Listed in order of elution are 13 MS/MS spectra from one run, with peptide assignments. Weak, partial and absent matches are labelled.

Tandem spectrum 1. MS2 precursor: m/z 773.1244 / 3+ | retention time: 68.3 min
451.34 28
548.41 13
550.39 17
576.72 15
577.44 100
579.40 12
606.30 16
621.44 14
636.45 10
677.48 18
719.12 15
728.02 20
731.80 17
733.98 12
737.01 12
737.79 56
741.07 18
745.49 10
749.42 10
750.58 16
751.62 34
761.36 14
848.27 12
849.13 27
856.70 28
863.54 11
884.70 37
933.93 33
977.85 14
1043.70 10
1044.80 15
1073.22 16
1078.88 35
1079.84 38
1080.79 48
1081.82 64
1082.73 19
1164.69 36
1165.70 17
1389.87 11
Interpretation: [TMTpro]-WDK[TMTpro]N[Deamidated]SLTLEAVK[TMTpro], probability 98%
Molecular formula: C87[13C]21H176N18[15N]6O30 | Cleavages seen: 8 of 11 | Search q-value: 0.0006
Assigned peaks:
451.34 28 y_1
548.41 13 ?
550.39 17 y_2
576.72 15 ?
577.44 100 b_4++
579.40 12 ?
606.30 16 b_2
621.44 14 y_3
636.45 10 ?
677.48 18 b_6++
719.12 15 b_7-H2O++
728.02 20 b_7++
731.80 17 ?
733.98 12 ?
737.01 12 ?
737.79 56 ?
741.07 18 ?
745.49 10 ?
749.42 10 ?
750.58 16 y_4
751.62 34 ?
761.36 14 ?
848.27 12 ?
849.13 27 b_9++
856.70 28 y_10++
863.54 11 y_5
884.70 37 b_10++
933.93 33 b_11++
977.85 14 ?
1043.70 10 ?
1044.80 15 ?
1073.22 16 ?
1078.88 35 ?
1079.84 38 ?
1080.79 48 ?
1081.82 64 ?
1082.73 19 ?
1164.69 36 y_8
1165.70 17 y_8 isotope
1389.87 11 ?

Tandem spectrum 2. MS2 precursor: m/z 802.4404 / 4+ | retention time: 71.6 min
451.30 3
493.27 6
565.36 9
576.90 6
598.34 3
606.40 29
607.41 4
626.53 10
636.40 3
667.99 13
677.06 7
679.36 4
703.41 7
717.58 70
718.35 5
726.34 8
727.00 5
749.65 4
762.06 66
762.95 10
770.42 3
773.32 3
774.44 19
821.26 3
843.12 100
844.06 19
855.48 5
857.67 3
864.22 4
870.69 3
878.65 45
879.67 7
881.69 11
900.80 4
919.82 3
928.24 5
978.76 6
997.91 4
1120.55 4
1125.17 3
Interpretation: [TMTpro]-SSGPTSLFAVTVAPPGARQ[Deamidated]GQQQAGGK[TMTpro], probability 25% / [TMTpro]-SSGPTSLFAVTVAPPGARQGQ[Deamidated]QQAGGK[TMTpro], probability 20% / [TMTpro]-SSGPTSLFAVTVAPPGARQGQQQ[Deamidated]AGGK[TMTpro], probability 20% / [TMTpro]-SSGPTSLFAVTVAPPGARQGQQ[Deamidated]QAGGK[TMTpro], probability 20% / other, probability 15%
Same sequence; the site is what is uncertain.
Assigned peaks for the first candidate:
451.30 3 ?
493.27 6 ?
565.36 9 y_3
576.90 6 ?
598.34 3 ?
606.40 29 ?
607.41 4 ?
626.53 10 b_10++
636.40 3 y_4
667.99 13 ?
677.06 7 ?
679.36 4 ?
703.41 7 ?
717.58 70 y_11++
718.35 5 ?
726.34 8 b_12++
727.00 5 ?
749.65 4 ?
762.06 66 b_13++
762.95 10 ?
770.42 3 ?
773.32 3 ?
774.44 19 ?
821.26 3 ?
843.12 100 y_14++
844.06 19 ?
855.48 5 ?
857.67 3 ?
864.22 4 ?
870.69 3 ?
878.65 45 y_15++
879.67 7 ?
881.69 11 ?
900.80 4 ?
919.82 3 ?
928.24 5 y_16++
978.76 6 y_17++
997.91 4 ?
1120.55 4 ?
1125.17 3 ?

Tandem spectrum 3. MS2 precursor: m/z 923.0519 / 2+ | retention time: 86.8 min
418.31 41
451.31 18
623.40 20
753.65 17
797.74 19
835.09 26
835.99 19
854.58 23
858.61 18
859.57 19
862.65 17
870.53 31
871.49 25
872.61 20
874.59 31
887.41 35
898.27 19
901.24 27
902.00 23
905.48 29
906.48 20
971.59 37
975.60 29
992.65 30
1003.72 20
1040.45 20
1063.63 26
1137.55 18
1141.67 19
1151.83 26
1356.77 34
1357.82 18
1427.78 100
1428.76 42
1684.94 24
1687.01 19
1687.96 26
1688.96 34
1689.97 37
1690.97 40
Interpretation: [TMTpro]-IAGGTGITPMLQLIR, probability 85% / other, probability 15%
Molecular formula: C76[13C]7H146N20[15N]2O22S | Cleavages seen: 5 of 14 | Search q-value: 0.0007
Assigned peaks:
418.31 41 b_1
451.31 18 ?
623.40 20 ?
753.65 17 ?
797.74 19 ?
835.09 26 ?
835.99 19 ?
854.58 23 ?
858.61 18 ?
859.57 19 ?
862.65 17 ?
870.53 31 y_7
871.49 25 ?
872.61 20 ?
874.59 31 b_7
887.41 35 ?
898.27 19 ?
901.24 27 ?
902.00 23 ?
905.48 29 ?
906.48 20 ?
971.59 37 y_8
975.60 29 b_8
992.65 30 ?
1003.72 20 ?
1040.45 20 ?
1063.63 26 ?
1137.55 18 ?
1141.67 19 y_10
1151.83 26 ?
1356.77 34 y_13
1357.82 18 y_13 isotope
1427.78 100 y_14
1428.76 42 y_14 isotope
1684.94 24 ?
1687.01 19 ?
1687.96 26 ?
1688.96 34 ?
1689.97 37 ?
1690.97 40 ?

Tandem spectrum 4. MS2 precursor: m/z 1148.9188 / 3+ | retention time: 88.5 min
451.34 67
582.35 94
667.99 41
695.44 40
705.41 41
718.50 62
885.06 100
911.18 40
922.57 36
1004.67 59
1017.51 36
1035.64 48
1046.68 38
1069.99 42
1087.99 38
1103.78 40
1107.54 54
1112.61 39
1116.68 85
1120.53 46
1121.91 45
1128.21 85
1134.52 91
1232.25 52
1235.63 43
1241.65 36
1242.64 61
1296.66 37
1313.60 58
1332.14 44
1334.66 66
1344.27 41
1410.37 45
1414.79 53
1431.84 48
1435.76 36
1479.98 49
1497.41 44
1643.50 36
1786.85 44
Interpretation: [TMTpro]-LVTSPC[Carbamidomethyl]C[Carbamidomethyl]IVTSTYGWTAN[Deamidated]M[Oxidation]ERIMK[TMTpro] with an M+1 precursor, probability 80% / other, probability 20%
Assigned peaks:
451.34 67 y_1
582.35 94 y_2
667.99 41 ?
695.44 40 y_3
705.41 41 b_4
718.50 62 ?
885.06 100 b_13-H2O++
911.18 40 y_12++
922.57 36 b_14++
1004.67 59 ?
1017.51 36 ?
1035.64 48 ?
1046.68 38 ?
1069.99 42 ?
1087.99 38 ?
1103.78 40 ?
1107.54 54 ?
1112.61 39 ?
1116.68 85 ?
1120.53 46 ?
1121.91 45 ?
1128.21 85 ?
1134.52 91 ?
1232.25 52 ?
1235.63 43 b_8
1241.65 36 y_18++
1242.64 61 y_7
1296.66 37 ?
1313.60 58 y_8
1332.14 44 ?
1334.66 66 b_9
1344.27 41 ?
1410.37 45 ?
1414.79 53 y_9
1431.84 48 b_22++
1435.76 36 b_10
1479.98 49 ?
1497.41 44 b_23++
1643.50 36 ?
1786.85 44 b_13

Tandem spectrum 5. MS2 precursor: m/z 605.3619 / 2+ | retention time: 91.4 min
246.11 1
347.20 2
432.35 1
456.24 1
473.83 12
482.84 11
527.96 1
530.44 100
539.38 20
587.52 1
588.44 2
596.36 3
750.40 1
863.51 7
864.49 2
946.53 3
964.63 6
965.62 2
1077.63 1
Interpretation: [TMTpro]-FLNALTLN, probability 90%
Molecular formula: C50[13C]7H93N11[15N]2O15 | Cleavages seen: 4 of 7 | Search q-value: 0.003
Assigned peaks:
246.11 1 y_2
347.20 2 y_3
432.35 1 ?
456.24 1 ?
473.83 12 ?
482.84 11 ?
527.96 1 ?
530.44 100 ?
539.38 20 ?
587.52 1 ?
588.44 2 ?
596.36 3 p-H2O++
750.40 1 b_4
863.51 7 b_5
864.49 2 b_5 isotope
946.53 3 b_6-H2O
964.63 6 b_6
965.62 2 b_6 isotope
1077.63 1 b_7

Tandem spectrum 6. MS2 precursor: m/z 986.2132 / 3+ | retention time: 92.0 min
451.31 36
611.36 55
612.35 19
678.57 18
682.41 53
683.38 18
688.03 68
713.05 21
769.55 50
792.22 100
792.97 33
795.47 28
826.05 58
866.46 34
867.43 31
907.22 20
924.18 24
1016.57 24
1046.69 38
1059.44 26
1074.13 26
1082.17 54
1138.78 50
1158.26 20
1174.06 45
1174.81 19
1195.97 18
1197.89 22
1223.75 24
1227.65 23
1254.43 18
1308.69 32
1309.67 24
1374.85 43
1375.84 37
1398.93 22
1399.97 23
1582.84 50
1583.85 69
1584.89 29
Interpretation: [TMTpro]-NFYGGN[Deamidated]GIVGAQVPLGAGIALAC[Carbamidomethyl]K[TMTpro], probability 75% / [TMTpro]-N[Deamidated]FYGGNGIVGAQVPLGAGIALAC[Carbamidomethyl]K[TMTpro], probability 15% / other, probability 10%
Same sequence; the site is what is uncertain.
Assigned peaks for the first candidate:
451.31 36 y_1
611.36 55 y_2
612.35 19 y_2 isotope
678.57 18 b_11++
682.41 53 y_3
683.38 18 y_3 isotope
688.03 68 y_11++
713.05 21 ?
769.55 50 ?
792.22 100 b_13++
792.97 33 ?
795.47 28 y_4
826.05 58 ?
866.46 34 y_5
867.43 31 ?
907.22 20 ?
924.18 24 ?
1016.57 24 ?
1046.69 38 ?
1059.44 26 ?
1074.13 26 ?
1082.17 54 ?
1138.78 50 ?
1158.26 20 ?
1174.06 45 b_22++
1174.81 19 ?
1195.97 18 y_22++
1197.89 22 ?
1223.75 24 ?
1227.65 23 b_9
1254.43 18 ?
1308.69 32 ?
1309.67 24 ?
1374.85 43 y_11
1375.84 37 y_11 isotope
1398.93 22 ?
1399.97 23 ?
1582.84 50 b_13
1583.85 69 ?
1584.89 29 ?

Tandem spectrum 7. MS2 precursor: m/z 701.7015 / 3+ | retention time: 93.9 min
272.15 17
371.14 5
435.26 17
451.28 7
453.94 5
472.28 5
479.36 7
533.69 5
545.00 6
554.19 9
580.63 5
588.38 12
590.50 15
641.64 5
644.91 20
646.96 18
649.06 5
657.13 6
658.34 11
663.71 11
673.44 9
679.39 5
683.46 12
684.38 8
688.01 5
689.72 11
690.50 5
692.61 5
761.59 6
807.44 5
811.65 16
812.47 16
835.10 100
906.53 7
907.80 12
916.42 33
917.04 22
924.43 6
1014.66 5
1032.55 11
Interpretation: [TMTpro]-SGTASVVC[Carbamidomethyl]LLN[Deamidated]NFYPR, probability 65% / [TMTpro]-SGTASVVC[Carbamidomethyl]LLNN[Deamidated]FYPR, probability 25%
Same sequence; the site is what is uncertain.
Assigned peaks for the first candidate:
272.15 17 y_2
371.14 5 ?
435.26 17 y_3
451.28 7 ?
453.94 5 ?
472.28 5 ?
479.36 7 ?
533.69 5 b_8++
545.00 6 ?
554.19 9 ?
580.63 5 ?
588.38 12 ?
590.50 15 b_9++
641.64 5 ?
644.91 20 ?
646.96 18 b_10++
649.06 5 y_10++
657.13 6 ?
658.34 11 ?
663.71 11 ?
673.44 9 ?
679.39 5 y_5-NH3
683.46 12 ?
684.38 8 ?
688.01 5 ?
689.72 11 ?
690.50 5 ?
692.61 5 ?
761.59 6 b_12++
807.44 5 b_6
811.65 16 ?
812.47 16 ?
835.10 100 b_13++
906.53 7 b_7
907.80 12 ?
916.42 33 b_14++
917.04 22 ?
924.43 6 y_7
1014.66 5 ?
1032.55 11 ?

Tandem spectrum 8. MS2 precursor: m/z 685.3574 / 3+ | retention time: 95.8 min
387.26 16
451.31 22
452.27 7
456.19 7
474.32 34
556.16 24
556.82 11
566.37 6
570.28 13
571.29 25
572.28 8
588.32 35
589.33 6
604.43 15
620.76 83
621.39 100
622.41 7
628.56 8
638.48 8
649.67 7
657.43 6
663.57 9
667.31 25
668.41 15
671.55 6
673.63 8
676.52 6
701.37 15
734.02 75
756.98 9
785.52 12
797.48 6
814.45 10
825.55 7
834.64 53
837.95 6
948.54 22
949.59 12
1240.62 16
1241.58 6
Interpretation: [TMTpro]-FSVFYYEILNSPDR, probability 99%
Molecular formula: C91[13C]7H141N19[15N]2O27 | Cleavages seen: 8 of 13 | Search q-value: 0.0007
Assigned peaks:
387.26 16 y_3
451.31 22 ?
452.27 7 ?
456.19 7 y_4-H2O
474.32 34 y_4
556.16 24 ?
556.82 11 ?
566.37 6 ?
570.28 13 y_5-H2O
571.29 25 y_5-NH3
572.28 8 y_5-NH3 isotope
588.32 35 y_5
589.33 6 y_5 isotope
604.43 15 ?
620.76 83 b_7++
621.39 100 ?
622.41 7 ?
628.56 8 ?
638.48 8 b_3
649.67 7 ?
657.43 6 ?
663.57 9 ?
667.31 25 ?
668.41 15 ?
671.55 6 ?
673.63 8 ?
676.52 6 ?
701.37 15 y_6
734.02 75 b_9++
756.98 9 ?
785.52 12 b_4
797.48 6 y_7-NH3
814.45 10 y_7
825.55 7 b_11-H2O++
834.64 53 b_11++
837.95 6 ?
948.54 22 b_5
949.59 12 b_5 isotope
1240.62 16 b_7
1241.58 6 b_7 isotope

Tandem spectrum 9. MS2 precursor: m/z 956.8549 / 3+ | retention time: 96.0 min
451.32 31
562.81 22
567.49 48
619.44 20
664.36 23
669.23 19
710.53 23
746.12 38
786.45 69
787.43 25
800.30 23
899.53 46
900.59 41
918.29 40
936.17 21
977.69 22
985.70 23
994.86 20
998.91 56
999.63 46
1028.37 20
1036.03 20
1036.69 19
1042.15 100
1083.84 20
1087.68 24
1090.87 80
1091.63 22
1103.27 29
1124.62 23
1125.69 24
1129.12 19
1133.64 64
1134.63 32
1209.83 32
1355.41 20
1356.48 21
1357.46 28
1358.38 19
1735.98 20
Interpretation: [TMTpro]-LMN[Deamidated]ESLMLVTALNPHIGYDK[TMTpro], probability 85% / other, probability 15%
Molecular formula: C116[13C]14H212N26[15N]4O37S2 | Cleavages seen: 9 of 19 | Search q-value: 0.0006
Assigned peaks:
451.32 31 y_1
562.81 22 b_7++
567.49 48 y_7++
619.44 20 b_8++
664.36 23 b_3
669.23 19 ?
710.53 23 b_10-H2O++
746.12 38 b_11-H2O++
786.45 69 y_4
787.43 25 y_4 isotope
800.30 23 ?
899.53 46 y_5
900.59 41 ?
918.29 40 ?
936.17 21 ?
977.69 22 ?
985.70 23 b_15++
994.86 20 y_15++
998.91 56 ?
999.63 46 ?
1028.37 20 ?
1036.03 20 ?
1036.69 19 y_6
1042.15 100 b_16++
1083.84 20 ?
1087.68 24 ?
1090.87 80 ?
1091.63 22 ?
1103.27 29 y_17++
1124.62 23 b_7
1125.69 24 ?
1129.12 19 ?
1133.64 64 y_7
1134.63 32 y_7 isotope
1209.83 32 b_19++
1355.41 20 ?
1356.48 21 ?
1357.46 28 ?
1358.38 19 ?
1735.98 20 b_13

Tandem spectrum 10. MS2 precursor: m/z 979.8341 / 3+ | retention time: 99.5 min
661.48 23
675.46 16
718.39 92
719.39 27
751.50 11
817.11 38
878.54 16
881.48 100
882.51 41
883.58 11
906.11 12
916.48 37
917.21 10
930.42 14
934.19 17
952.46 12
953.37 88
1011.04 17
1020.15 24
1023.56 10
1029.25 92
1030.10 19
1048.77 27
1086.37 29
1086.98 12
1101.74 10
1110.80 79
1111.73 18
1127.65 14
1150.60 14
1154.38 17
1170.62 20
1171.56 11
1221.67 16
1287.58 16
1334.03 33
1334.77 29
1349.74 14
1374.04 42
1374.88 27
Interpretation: [TMTpro]-FAGNLASGGAAGATSLC[Carbamidomethyl]FVYPLDFAR, probability 90%
Molecular formula: C127[13C]7H202N32[15N]2O38S | Cleavages seen: 9 of 25 | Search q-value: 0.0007
Assigned peaks:
661.48 23 ?
675.46 16 b_13++
718.39 92 y_6
719.39 27 y_6 isotope
751.50 11 ?
817.11 38 b_16-H2O++
878.54 16 b_6
881.48 100 y_7
882.51 41 y_7 isotope
883.58 11 ?
906.11 12 b_17++
916.48 37 ?
917.21 10 ?
930.42 14 y_17++
934.19 17 ?
952.46 12 ?
953.37 88 ?
1011.04 17 ?
1020.15 24 b_19-H2O++
1023.56 10 ?
1029.25 92 b_19++
1030.10 19 ?
1048.77 27 ?
1086.37 29 ?
1086.98 12 ?
1101.74 10 b_20-H2O++
1110.80 79 b_20++
1111.73 18 ?
1127.65 14 y_9
1150.60 14 b_10
1154.38 17 ?
1170.62 20 ?
1171.56 11 ?
1221.67 16 b_11
1287.58 16 y_10
1334.03 33 ?
1334.77 29 ?
1349.74 14 b_13
1374.04 42 ?
1374.88 27 ?

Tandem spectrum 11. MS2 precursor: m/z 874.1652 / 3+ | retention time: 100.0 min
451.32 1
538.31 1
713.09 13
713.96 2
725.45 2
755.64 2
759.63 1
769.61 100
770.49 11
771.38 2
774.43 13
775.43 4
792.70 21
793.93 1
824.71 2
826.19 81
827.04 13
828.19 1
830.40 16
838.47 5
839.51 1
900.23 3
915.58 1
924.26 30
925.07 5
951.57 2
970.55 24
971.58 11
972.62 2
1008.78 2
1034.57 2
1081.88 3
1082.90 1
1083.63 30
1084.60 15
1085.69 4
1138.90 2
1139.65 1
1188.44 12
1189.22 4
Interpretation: [TMTpro]-HIAQLAGNSDLILPVPAFNVIN, probability 90%
Molecular formula: C114[13C]7H195N29[15N]2O33 | Cleavages seen: 6 of 21 | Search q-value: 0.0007
Assigned peaks:
451.32 1 ?
538.31 1 ?
713.09 13 b_11++
713.96 2 ?
725.45 2 ?
755.64 2 ?
759.63 1 ?
769.61 100 b_12++
770.49 11 ?
771.38 2 ?
774.43 13 y_7
775.43 4 y_7 isotope
792.70 21 ?
793.93 1 ?
824.71 2 ?
826.19 81 b_13++
827.04 13 ?
828.19 1 ?
830.40 16 ?
838.47 5 ?
839.51 1 ?
900.23 3 ?
915.58 1 ?
924.26 30 b_15++
925.07 5 ?
951.57 2 ?
970.55 24 y_9
971.58 11 y_9 isotope
972.62 2 ?
1008.78 2 ?
1034.57 2 ?
1081.88 3 b_18++
1082.90 1 ?
1083.63 30 y_10
1084.60 15 y_10 isotope
1085.69 4 ?
1138.90 2 ?
1139.65 1 ?
1188.44 12 b_20++
1189.22 4 ?

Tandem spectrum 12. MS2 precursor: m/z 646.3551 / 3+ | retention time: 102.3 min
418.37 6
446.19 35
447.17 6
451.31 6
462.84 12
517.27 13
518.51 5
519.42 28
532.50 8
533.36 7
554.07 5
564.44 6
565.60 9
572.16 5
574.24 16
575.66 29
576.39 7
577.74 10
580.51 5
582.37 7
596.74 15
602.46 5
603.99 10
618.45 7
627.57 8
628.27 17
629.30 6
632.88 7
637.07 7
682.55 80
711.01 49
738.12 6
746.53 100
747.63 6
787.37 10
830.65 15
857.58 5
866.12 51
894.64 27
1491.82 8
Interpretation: [TMTpro]-SNFSLAILNVGAPAAGM, probability 90%
Molecular formula: C80[13C]7H142N20[15N]2O25S | Cleavages seen: 10 of 16 | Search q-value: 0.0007
Assigned peaks:
418.37 6 ?
446.19 35 y_5
447.17 6 y_5 isotope
451.31 6 ?
462.84 12 b_6++
517.27 13 y_6
518.51 5 ?
519.42 28 b_7++
532.50 8 ?
533.36 7 ?
554.07 5 ?
564.44 6 ?
565.60 9 ?
572.16 5 ?
574.24 16 y_7
575.66 29 b_8++
576.39 7 ?
577.74 10 ?
580.51 5 ?
582.37 7 ?
596.74 15 ?
602.46 5 ?
603.99 10 ?
618.45 7 ?
627.57 8 ?
628.27 17 ?
629.30 6 ?
632.88 7 b_9++
637.07 7 ?
682.55 80 b_10++
711.01 49 b_11++
738.12 6 ?
746.53 100 b_12++
747.63 6 ?
787.37 10 y_9
830.65 15 b_14++
857.58 5 ?
866.12 51 b_15++
894.64 27 b_16++
1491.82 8 b_12

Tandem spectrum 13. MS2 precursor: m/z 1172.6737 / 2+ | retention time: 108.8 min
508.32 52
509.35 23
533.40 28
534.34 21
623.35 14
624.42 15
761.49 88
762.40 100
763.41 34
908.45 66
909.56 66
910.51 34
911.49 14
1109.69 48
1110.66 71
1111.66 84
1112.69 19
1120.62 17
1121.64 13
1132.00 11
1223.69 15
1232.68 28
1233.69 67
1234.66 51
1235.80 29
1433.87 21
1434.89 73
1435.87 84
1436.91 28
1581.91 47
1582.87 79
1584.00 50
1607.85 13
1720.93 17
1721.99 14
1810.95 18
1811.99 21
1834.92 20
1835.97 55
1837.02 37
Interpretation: [TMTpro]-LDLDFPN[Deamidated]LPYLLDGK[TMTpro] with an M+2 precursor, probability 55% / [TMTpro]-LDLDFPNLPYLLDGK[TMTpro] with an M+3 precursor, probability 35%
Deamidation and a 13C precursor both add about 1 Da.
Assigned peaks for the first candidate:
508.32 52 y_2
509.35 23 y_2 isotope
533.40 28 b_2
534.34 21 ?
623.35 14 y_3
624.42 15 ?
761.49 88 b_4
762.40 100 ?
763.41 34 ?
908.45 66 b_5
909.56 66 ?
910.51 34 ?
911.49 14 ?
1109.69 48 y_7
1110.66 71 ?
1111.66 84 ?
1112.69 19 ?
1120.62 17 b_7
1121.64 13 b_7 isotope
1132.00 11 ?
1223.69 15 ?
1232.68 28 ?
1233.69 67 b_8
1234.66 51 b_8 isotope
1235.80 29 ?
1433.87 21 ?
1434.89 73 y_10
1435.87 84 ?
1436.91 28 ?
1581.91 47 y_11
1582.87 79 ?
1584.00 50 ?
1607.85 13 ?
1720.93 17 ?
1721.99 14 ?
1810.95 18 ?
1811.99 21 ?
1834.92 20 b_13
1835.97 55 ?
1837.02 37 ?

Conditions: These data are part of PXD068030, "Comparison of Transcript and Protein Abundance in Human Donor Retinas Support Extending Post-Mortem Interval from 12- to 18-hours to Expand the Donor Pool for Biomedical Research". Sample species: Homo sapiens. Recorded for this sample: material: retina (macular punch inferior to fovea); mixed in multiplex: post-mortem interval 12 h and 18 h, 7 donors; fraction: high pH fraction 32% acetonitrile. The protease here was trypsin. Fragmentation was carried out by CID, with Orbitrap Eclipse as the instrument. Fragments were measured at unit resolution, so match them within 0.5 m/z.